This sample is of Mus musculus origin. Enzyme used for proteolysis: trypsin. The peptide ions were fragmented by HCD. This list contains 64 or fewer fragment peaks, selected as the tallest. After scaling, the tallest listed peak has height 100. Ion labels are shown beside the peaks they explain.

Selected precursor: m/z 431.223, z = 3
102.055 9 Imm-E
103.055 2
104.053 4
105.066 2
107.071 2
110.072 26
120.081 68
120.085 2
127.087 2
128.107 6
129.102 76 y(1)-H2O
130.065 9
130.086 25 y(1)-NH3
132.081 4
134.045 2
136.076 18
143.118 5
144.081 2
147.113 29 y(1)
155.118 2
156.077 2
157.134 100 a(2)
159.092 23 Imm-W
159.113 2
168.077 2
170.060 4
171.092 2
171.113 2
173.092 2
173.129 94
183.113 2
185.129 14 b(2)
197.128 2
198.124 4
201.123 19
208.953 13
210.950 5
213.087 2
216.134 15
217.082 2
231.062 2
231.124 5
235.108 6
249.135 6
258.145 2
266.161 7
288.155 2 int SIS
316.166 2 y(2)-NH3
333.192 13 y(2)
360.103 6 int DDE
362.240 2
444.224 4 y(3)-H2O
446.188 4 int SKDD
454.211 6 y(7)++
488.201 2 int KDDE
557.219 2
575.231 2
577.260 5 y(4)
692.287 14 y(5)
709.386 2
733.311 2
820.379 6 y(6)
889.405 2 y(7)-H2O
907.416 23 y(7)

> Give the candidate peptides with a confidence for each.
1. AISISKDDEWK (confidence 99%)

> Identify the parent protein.
Cytochrome P450 3A11 (Cyp3a11, Q64459), residues 117 to 127.

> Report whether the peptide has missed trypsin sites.
It contains 1, located after K6.

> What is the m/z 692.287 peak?
It is y(5) at m/z 692.287: the last 5 residues (DDEWK), charge 1+.